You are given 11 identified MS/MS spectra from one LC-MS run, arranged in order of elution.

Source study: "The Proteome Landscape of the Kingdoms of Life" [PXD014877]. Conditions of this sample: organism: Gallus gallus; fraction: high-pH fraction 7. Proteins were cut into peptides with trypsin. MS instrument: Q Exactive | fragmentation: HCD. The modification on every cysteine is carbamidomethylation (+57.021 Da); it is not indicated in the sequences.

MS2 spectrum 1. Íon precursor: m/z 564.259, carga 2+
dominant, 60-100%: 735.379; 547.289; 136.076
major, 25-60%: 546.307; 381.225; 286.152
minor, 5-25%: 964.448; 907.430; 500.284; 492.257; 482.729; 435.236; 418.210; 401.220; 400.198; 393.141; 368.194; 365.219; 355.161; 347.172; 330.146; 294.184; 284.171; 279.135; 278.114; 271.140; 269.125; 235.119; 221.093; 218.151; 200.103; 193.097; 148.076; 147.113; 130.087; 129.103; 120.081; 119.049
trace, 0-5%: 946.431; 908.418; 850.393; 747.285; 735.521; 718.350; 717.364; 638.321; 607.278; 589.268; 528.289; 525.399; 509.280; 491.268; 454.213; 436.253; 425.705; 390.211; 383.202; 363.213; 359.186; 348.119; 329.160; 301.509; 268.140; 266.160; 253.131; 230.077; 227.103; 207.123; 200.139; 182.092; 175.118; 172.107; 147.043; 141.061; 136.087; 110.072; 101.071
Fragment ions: 147.113 = y1, 284.171 = y2, 381.225 = y3, 509.280 = y4, 638.321 = y5, 735.379 = y6, 368.194 = y6^2, 425.705 = y7^2, 907.430 = y8, 454.213 = y8^2, 964.448 = y9, 482.729 = y9^2, 221.093 = b2, 278.114 = b3, 393.141 = b4, 747.285 = b7, 129.103 = y1-H2O, 130.087 = y1-NH3, 266.160 = y2-H2O, 363.213 = y3-H2O, 492.257 = y4-NH3, 717.364 = y6-H2O, 718.350 = y6-NH3, 359.186 = y6-H2O^2, 946.431 = y9-H2O, 193.097 = a2, 207.123 = internal PH-CO, 227.103 = internal PE, 230.077 = internal GGD, 235.119 = internal PH, 355.161 = internal PEQ, 101.071 = imm. Q, 110.072 = imm. H, 136.076 = imm. Y
Peptide call: YGGDPEQPHK - confident
Monoisotopic mass: 1126.5043 Da

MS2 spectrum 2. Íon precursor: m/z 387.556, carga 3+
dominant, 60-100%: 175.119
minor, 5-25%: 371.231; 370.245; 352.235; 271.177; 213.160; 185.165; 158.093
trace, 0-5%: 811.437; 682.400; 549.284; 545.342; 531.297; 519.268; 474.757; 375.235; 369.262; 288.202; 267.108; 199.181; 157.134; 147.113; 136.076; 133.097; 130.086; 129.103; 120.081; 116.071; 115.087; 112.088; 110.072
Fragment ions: 175.119 = y1, 288.202 = y2, 375.235 = y3, 545.342 = y5, 682.400 = y6, 811.437 = y7, 474.757 = y8^2, 531.297 = y9^2, 213.160 = b2, 158.093 = y1-NH3, 271.177 = y2-NH3, 185.165 = a2, 267.108 = internal HE, 371.231 = internal GLSL, 110.072 = imm. H, 112.088 = imm. R-NH3
Peptide call: VLHEHGLSLR - confident
Monoisotopic mass: 1159.6462 Da

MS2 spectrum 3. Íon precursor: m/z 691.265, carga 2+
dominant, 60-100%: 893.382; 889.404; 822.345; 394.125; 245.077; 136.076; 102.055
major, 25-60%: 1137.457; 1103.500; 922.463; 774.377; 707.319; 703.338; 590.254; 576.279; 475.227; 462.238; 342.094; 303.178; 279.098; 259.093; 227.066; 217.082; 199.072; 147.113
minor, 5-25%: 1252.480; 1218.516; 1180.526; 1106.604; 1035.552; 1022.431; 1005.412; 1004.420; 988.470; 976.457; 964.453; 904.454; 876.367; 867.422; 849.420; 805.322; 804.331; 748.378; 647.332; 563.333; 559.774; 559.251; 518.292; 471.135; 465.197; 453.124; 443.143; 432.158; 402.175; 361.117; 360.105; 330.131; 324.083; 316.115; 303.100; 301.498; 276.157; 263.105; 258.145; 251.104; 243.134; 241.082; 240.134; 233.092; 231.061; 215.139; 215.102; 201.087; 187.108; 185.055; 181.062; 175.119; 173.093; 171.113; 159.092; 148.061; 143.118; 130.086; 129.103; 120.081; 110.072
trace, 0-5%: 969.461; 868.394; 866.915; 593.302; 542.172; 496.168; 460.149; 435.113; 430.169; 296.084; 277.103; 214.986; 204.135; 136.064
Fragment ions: 147.113 = y1, 276.157 = y2, 462.238 = y3, 576.279 = y4, 707.319 = y5, 822.345 = y6, 893.382 = y7, 1022.431 = y8, 1137.457 = y9, 1252.480 = y10, 245.077 = b2, 360.105 = b3, 129.103 = y1-H2O, 130.086 = y1-NH3, 258.145 = y2-H2O, 559.251 = y4-NH3, 804.331 = y6-H2O, 805.322 = y6-NH3, 1004.420 = y8-H2O, 227.066 = b2-H2O, 342.094 = b3-H2O, 471.135 = b4-H2O, 542.172 = b5-H2O, 102.055 = a1, 217.082 = a2, 316.115 = internal DEA, 361.117 = internal DMN, 432.158 = internal ADMN, 159.092 = imm. W
Peptide call: EDDEADMNWEK - confident
Monoisotopic mass: 1380.5140 Da
Likely co-fragmented peptide: YDDVDALDGDQR (2+, m/z 691.30): 175.119 = y1, 279.098 = b2, 303.178 = y2, 394.125 = b3, 475.227 = y4, 590.254 = y5, 703.338 = y6, 774.377 = y7, 889.404 = y8, 988.470 = y9, 1103.500 = y10

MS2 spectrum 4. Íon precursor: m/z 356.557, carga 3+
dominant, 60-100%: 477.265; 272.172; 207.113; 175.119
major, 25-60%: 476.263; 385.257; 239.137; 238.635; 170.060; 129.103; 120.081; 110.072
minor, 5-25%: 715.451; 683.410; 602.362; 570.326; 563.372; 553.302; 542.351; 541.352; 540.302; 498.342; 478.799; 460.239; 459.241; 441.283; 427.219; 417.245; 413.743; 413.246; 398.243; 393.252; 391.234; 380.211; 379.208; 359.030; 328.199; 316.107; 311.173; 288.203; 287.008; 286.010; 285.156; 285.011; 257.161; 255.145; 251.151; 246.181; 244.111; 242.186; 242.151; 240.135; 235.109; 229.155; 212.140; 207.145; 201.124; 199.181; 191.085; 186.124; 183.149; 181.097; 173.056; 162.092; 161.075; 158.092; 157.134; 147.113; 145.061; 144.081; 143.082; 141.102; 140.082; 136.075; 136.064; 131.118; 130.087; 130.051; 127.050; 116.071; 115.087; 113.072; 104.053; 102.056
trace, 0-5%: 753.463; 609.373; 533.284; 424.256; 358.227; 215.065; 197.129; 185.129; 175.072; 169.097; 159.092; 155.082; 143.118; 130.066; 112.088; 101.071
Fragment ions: 175.119 = y1, 272.172 = y2, 385.257 = y3, 498.342 = y4, 257.161 = b2, 328.199 = b3, 441.283 = b4, 570.326 = b5, 683.410 = b6, 158.092 = y1-NH3, 255.145 = y2-NH3, 609.373 = y5-H2O, 240.135 = b2-NH3, 311.173 = b3-NH3, 424.256 = b4-NH3, 212.140 = b4-H2O^2, 553.302 = b5-NH3, 101.071 = a1, 102.056 = imm. E, 112.088 = imm. R-NH3
Peptide call: QKALELLPR - confident
Monoisotopic mass: 1066.6499 Da

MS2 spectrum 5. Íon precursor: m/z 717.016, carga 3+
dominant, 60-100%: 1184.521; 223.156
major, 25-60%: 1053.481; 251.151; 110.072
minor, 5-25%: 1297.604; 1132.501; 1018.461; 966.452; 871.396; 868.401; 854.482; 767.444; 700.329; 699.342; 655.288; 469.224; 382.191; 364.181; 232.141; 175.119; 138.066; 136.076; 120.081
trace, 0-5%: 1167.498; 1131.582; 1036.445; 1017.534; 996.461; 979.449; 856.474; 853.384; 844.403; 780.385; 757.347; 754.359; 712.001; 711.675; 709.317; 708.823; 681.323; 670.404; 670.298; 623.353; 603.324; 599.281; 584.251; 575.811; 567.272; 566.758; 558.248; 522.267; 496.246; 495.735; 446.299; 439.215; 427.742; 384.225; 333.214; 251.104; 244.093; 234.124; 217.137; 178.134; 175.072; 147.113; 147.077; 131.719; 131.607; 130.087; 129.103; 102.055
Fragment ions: 147.113 = y1, 333.214 = y3, 446.299 = y4, 767.444 = y7, 384.225 = y7^2, 854.482 = y8, 427.742 = y8^2, 1017.534 = y9, 1131.582 = y10, 175.072 = b2, 599.281 = b6, 757.347 = b8, 871.396 = b9, 1018.461 = b10, 1132.501 = b11, 566.758 = b11^2, 129.103 = y1-H2O, 130.087 = y1-NH3, 244.093 = b3-H2O, 853.384 = b9-H2O, 558.248 = b11-NH3^2, 147.077 = a2, 522.267 = internal PSHLS, 110.072 = imm. H, 120.081 = imm. F, 136.076 = imm. Y
Peptide call: SSSSLHASNFNYSPSHLSVK - confident
Monoisotopic mass: 2148.0236 Da
Likely co-fragmented peptide: HIMGQNVADYMR (2+, m/z 717.83): 175.119 = y1, 251.151 = b2, 382.191 = b3, 439.215 = b4, 469.224 = y3, 567.272 = b5, 584.251 = y4, 655.288 = y5, 754.359 = y6, 780.385 = b7, 868.401 = y7, 966.452 = b9, 996.461 = y8, 1053.481 = y9, 1184.521 = y10, 1297.604 = y11

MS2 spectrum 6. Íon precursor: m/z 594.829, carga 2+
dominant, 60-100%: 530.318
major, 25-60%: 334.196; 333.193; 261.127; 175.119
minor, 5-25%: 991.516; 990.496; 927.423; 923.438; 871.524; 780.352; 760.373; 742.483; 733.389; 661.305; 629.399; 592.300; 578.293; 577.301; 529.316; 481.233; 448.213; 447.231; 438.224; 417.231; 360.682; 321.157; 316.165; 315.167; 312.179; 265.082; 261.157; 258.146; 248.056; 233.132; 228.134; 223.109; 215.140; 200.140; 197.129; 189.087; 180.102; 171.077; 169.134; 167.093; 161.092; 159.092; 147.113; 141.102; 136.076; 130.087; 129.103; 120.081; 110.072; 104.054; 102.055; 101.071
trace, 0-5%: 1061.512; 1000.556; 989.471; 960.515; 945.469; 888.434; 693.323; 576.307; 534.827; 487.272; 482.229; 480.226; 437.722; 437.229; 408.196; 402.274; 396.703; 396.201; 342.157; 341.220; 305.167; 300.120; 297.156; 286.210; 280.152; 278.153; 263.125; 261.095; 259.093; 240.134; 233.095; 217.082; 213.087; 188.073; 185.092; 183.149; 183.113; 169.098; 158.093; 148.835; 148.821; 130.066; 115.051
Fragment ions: 147.113 = y1, 402.274 = y4, 629.399 = y6, 742.483 = y7, 871.524 = y8, 189.087 = b2, 129.103 = y1-H2O, 130.087 = y1-NH3, 200.140 = y2-H2O, 171.077 = b2-H2O, 300.120 = b3-H2O, 161.092 = a2, 101.071 = imm. Q, 102.055 = imm. E
Peptide call: TSEEIVQLAAK - probable
Monoisotopic mass: 1187.6398 Da

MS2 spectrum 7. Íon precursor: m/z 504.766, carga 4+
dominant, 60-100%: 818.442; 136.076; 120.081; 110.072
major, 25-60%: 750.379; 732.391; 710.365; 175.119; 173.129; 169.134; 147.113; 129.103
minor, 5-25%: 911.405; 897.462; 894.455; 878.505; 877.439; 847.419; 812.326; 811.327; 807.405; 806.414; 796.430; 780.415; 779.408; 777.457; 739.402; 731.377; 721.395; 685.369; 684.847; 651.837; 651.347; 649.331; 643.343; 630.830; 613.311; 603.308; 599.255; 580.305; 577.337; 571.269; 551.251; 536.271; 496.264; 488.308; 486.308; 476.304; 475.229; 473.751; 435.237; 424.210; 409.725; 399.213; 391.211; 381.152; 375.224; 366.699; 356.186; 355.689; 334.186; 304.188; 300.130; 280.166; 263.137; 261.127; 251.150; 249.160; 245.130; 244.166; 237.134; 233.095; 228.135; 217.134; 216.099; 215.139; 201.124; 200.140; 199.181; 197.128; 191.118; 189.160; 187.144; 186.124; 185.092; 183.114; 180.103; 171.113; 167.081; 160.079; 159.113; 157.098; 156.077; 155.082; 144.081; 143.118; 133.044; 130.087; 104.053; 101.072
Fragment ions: 175.119 = y1, 399.213 = y3, 536.271 = y4, 732.391 = y6, 366.699 = y6^2, 847.419 = y7, 424.210 = y7^2, 473.751 = y8^2, 580.305 = y11^2, 630.830 = y12^2, 685.369 = b6, 897.462 = b9-NH3, 199.181 = a2, 101.072 = imm. Q, 104.053 = imm. M, 110.072 = imm. H
Peptide call: LLQAQMATGGVVDPVHSHR - confident
Monoisotopic mass: 2015.0371 Da

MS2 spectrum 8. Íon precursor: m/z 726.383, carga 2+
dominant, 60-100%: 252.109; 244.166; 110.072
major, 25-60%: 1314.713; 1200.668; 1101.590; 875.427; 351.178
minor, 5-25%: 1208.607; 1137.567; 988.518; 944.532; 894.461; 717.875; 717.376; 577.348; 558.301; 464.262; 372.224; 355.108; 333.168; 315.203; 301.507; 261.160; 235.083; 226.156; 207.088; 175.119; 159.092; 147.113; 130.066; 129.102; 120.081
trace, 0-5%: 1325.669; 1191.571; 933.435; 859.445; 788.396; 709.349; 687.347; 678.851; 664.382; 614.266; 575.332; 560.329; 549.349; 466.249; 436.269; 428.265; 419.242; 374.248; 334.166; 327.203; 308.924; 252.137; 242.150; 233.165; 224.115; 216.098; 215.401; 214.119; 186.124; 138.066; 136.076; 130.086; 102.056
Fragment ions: 147.113 = y1, 244.166 = y2, 315.203 = y3, 372.224 = y4, 558.301 = y5, 687.347 = y6, 788.396 = y7, 875.427 = y8, 988.518 = y9, 1101.590 = y10, 1200.668 = y11, 1314.713 = y12, 252.109 = b2, 351.178 = b3, 464.262 = b4, 577.348 = b5, 664.382 = b6, 894.461 = b8, 1137.567 = b10, 1208.607 = b11, 129.102 = y1-H2O, 130.086 = y1-NH3, 226.156 = y2-H2O, 235.083 = b2-NH3, 333.168 = b3-H2O, 1191.571 = b11-NH3, 224.115 = a2, 436.269 = a4, 549.349 = a5, 717.376 = precursor-H2O^2, 717.875 = precursor-NH3^2, 186.124 = internal NV-CO, 214.119 = internal NV, 327.203 = internal NVL, 102.056 = imm. E, 110.072 = imm. H, 159.092 = imm. W
Peptide call: HNVLISTEWGAPK - confident
Monoisotopic mass: 1450.7569 Da

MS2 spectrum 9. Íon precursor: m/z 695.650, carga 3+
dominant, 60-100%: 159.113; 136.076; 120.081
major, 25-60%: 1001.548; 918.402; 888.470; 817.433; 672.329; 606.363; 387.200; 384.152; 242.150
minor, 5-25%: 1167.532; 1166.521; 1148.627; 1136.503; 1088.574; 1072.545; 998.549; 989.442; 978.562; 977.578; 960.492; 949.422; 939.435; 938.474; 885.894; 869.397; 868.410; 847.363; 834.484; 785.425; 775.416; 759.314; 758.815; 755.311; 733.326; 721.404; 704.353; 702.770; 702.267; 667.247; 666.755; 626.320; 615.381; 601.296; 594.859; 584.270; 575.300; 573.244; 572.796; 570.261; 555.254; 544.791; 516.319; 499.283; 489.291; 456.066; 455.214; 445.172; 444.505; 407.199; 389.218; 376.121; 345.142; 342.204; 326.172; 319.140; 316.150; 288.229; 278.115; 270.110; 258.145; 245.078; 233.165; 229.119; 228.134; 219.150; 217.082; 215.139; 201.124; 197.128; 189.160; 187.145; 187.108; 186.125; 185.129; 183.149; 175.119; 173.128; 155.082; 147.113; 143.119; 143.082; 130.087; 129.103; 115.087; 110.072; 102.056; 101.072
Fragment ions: 147.113 = y1, 407.199 = y3, 570.261 = y4, 733.326 = y5, 847.363 = y6, 918.402 = y7, 989.442 = y8, 1136.503 = y9, 217.082 = b2, 345.142 = b4, 573.244 = b6, 672.329 = b7, 949.422 = b9, 1167.532 = b11, 129.103 = y1-H2O, 130.087 = y1-NH3, 258.145 = y2-H2O, 228.134 = internal GAV, 102.056 = imm. E, 120.081 = imm. F, 136.076 = imm. Y
Peptide call: TDGAVEVYNFAANYYMEK - confident
Monoisotopic mass: 2083.9197 Da

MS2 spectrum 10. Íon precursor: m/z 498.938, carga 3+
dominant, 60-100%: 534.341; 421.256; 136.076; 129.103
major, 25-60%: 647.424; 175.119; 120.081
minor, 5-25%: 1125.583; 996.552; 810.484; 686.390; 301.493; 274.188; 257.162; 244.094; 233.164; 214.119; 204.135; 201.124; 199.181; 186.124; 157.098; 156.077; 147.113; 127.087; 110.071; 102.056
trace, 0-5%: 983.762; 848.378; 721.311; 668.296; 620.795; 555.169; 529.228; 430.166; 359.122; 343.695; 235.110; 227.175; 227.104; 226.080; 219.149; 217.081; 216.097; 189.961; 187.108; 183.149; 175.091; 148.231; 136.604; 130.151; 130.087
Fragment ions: 175.119 = y1, 274.188 = y2, 421.256 = y3, 534.341 = y4, 647.424 = y5, 810.484 = y6, 996.552 = y8, 157.098 = b2, 848.378 = b8, 257.162 = y2-NH3, 668.296 = b7-NH3, 129.103 = a2, 186.124 = internal VN-CO, 199.181 = internal IL-CO, 214.119 = internal VN, 216.097 = internal NE-CO, 226.080 = internal NE-H2O, 227.175 = internal IL, 235.110 = internal AY, 244.094 = internal NE, 359.122 = internal NED, 102.056 = imm. E, 120.081 = imm. F, 136.076 = imm. Y
Peptide call: GVVNEDAYILFVR - confident
Monoisotopic mass: 1493.7878 Da

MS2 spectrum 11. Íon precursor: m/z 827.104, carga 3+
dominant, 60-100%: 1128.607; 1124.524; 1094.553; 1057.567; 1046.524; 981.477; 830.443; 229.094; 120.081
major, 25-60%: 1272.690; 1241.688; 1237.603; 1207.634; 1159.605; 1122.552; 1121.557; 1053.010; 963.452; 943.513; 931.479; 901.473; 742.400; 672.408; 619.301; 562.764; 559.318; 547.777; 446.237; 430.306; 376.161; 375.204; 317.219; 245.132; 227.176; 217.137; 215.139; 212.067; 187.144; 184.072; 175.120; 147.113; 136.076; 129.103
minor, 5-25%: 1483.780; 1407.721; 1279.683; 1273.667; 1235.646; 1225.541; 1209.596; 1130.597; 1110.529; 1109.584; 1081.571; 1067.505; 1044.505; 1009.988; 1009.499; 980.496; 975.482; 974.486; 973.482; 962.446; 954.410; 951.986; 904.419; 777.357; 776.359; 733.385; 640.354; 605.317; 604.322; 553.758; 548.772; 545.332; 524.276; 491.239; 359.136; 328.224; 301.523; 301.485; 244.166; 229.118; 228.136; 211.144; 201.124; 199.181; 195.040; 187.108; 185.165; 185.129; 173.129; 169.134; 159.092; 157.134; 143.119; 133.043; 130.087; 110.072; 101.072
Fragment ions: 147.113 = y1, 375.204 = y3, 733.385 = y7, 830.443 = y8, 931.479 = y9, 1046.524 = y10, 1159.605 = y11, 1272.690 = y12, 981.477 = b9, 491.239 = b9^2, 1094.553 = b10, 547.777 = b10^2, 1207.634 = b11, 604.322 = b11^2, 130.087 = y1-NH3, 963.452 = b9-H2O, 129.103 = a2, 101.072 = imm. Q, 110.072 = imm. H
Peptide call: GVITHEDTQLIILDTPGLTSPMK - probable
Monoisotopic mass: 2478.3040 Da